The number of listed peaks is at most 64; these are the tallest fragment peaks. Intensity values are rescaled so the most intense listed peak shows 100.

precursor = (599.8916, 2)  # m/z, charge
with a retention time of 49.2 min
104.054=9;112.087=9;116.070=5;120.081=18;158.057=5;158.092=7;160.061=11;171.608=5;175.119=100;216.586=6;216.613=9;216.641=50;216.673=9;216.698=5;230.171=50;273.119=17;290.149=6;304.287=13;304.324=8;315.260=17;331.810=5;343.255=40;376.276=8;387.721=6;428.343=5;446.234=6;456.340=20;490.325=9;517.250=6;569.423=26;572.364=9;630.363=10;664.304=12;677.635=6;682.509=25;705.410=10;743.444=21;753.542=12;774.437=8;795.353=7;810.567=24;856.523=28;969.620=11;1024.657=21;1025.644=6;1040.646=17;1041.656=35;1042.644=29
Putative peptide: [+229.1629]-LLLLAGVDR
Confidence: confident
Mods: a TMT 6/10/11-plex tag on the N-terminus
Calculated monoisotopic mass: 1197.7648 Da
Precursor error: +3.2 ppm
Matched intensity: 57%
Species: Rattus norvegicus
Measured neutral mass: 1197.769 Da
Peak labels: 112.087 R-NH3 immonium | 158.092 y1-NH3 | 175.119 y1 | 230.171 intact tag | 273.119 y2-NH3 | 290.149 y2 | 315.260 a1 | 343.255 b1 | 428.343 a2 | 446.234 y4 | 456.340 b2 | 569.423 b3 | 630.363 y6 | 682.509 b4 | 743.444 y7 | 753.542 b5 | 810.567 b6 | 856.523 y8 | 1024.657 b8

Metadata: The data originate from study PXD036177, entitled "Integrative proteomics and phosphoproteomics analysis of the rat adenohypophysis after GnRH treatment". Taxonomy: Rattus norvegicus. Experimental condition: material: adenohypophysis; multiplexed conditions: negative control and GnRH (gonadorelin) treated. Protease for the digest: trypsin. Run on Q Exactive HF, fragmented with HCD.